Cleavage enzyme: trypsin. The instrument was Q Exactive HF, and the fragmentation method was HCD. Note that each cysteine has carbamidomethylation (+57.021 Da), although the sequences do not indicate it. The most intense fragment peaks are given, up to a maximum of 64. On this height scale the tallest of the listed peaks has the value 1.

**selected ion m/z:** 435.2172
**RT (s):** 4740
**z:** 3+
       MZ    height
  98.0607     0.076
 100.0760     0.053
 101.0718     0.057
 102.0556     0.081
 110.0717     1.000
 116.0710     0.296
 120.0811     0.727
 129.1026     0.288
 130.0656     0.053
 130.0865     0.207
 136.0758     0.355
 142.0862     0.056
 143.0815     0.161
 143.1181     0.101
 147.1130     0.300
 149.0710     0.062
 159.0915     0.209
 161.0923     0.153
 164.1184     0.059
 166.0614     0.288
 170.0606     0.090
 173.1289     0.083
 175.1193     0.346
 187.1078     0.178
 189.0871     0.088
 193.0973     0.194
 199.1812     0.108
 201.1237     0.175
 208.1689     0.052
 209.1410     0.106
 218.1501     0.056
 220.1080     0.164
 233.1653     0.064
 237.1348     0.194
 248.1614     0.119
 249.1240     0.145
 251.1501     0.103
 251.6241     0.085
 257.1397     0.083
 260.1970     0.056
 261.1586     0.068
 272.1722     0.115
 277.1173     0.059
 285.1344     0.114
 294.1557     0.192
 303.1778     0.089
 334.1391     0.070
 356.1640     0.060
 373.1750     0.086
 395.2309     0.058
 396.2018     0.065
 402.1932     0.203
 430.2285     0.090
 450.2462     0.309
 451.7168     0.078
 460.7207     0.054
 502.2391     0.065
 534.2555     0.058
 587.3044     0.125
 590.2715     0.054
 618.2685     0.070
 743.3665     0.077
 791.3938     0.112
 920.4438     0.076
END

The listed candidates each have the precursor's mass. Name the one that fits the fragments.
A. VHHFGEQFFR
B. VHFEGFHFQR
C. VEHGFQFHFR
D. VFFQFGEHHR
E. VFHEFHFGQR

B, peptide VHFEGFHFQR.

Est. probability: 99%
Interpreted peaks: 101.0718 -> Q immonium, 102.0556 -> E immonium, 110.0717 -> H immonium, 120.0811 -> F immonium, 175.1193 -> y1, 209.1410 -> a2, 237.1348 -> b2, 294.1557 -> y4++, 303.1778 -> y2, 334.1391 -> internal FEG, 396.2018 -> y6++, 402.1932 -> y9+++, 450.2462 -> y3, 451.7168 -> y7-H2O++, 460.7207 -> y7++, 534.2555 -> y8++, 587.3044 -> y4, 791.3938 -> y6, 920.4438 -> y7